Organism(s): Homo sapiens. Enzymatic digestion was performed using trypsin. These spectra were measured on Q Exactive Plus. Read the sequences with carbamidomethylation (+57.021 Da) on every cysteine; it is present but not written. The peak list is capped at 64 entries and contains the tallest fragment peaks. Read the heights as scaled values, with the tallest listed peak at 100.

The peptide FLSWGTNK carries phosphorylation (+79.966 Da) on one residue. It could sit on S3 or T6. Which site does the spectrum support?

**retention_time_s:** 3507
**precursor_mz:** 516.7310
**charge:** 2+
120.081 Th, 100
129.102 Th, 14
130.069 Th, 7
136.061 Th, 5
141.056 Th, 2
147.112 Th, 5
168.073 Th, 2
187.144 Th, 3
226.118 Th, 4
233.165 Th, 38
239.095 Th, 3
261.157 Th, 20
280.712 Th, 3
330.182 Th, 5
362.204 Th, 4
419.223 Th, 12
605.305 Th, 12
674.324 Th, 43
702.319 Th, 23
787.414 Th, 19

The site is S3: FLS[+79.9663]WGTNK. Ion evidence (y3 at 362.204, y4 at 419.223 and y5 at 605.305) fits S3, not T6.

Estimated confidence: 99%
Ion assignments: 147.112 -> y1 | 362.204 -> y3 | 419.223 -> y4 | 605.305 -> y5 | 261.157 -> b2 | 129.102 -> y1-H2O | 787.414 -> y7-H3PO4 | 330.182 -> b3-H3PO4 | 674.324 -> b6-H3PO4 | 233.165 -> a2 | 120.081 -> imm F